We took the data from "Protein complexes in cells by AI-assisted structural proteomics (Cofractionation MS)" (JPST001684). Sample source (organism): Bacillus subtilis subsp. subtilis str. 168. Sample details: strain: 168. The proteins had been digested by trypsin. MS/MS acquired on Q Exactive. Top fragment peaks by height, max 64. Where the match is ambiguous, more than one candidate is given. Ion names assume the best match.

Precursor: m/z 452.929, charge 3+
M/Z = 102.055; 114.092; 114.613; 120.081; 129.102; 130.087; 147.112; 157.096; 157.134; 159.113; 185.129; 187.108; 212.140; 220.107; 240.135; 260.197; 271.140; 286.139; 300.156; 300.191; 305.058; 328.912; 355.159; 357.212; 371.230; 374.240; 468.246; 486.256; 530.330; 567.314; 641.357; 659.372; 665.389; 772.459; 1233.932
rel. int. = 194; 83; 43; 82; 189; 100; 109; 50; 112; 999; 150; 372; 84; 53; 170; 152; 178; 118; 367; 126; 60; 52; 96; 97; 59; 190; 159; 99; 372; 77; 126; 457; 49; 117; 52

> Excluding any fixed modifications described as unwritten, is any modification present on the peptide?
No, none to report.

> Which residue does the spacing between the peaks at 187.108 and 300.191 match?
A difference of 113.083 is observed; it matches leucine or isoleucine (L/I), residue mass 113.084.

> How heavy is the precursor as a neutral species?
With 1.00728 as the proton mass, (m/z − 1.00728) × 3 = 1355.765 Da.

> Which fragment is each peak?
147.112 = y1, 260.197 = y2, 374.240 = y3, 530.330 = y5, 659.372 = y6, 772.459 = y7, 187.108 = b2, 300.191 = b3, 371.230 = b4, 486.256 = b5, 129.102 = y1-H2O, 130.087 = y1-NH3, 357.212 = y3-NH3, 641.357 = y6-H2O, 468.246 = b5-H2O, 567.314 = b6-H2O, 159.113 = a2, 157.096 = internal-GV, 157.134 = internal-IA-CO, 185.129 = internal-IA, 271.140 = internal-GVN, 286.139 = internal-ADV, 300.156 = internal-IAD, 102.055 = Imm-E

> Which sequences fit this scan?
SVIADVLEGVNLK
Reliability: 0.99

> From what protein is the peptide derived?
Lipoate-protein ligase LplJ (lplJ, O07608), residues 303 to 315.

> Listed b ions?
b2, b3, b4 and b5.

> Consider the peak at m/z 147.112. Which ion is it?
You are looking at y1 at m/z 147.112, which corresponds to the last residue (K), charge 1+.

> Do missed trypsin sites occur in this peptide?
The peptide contains none.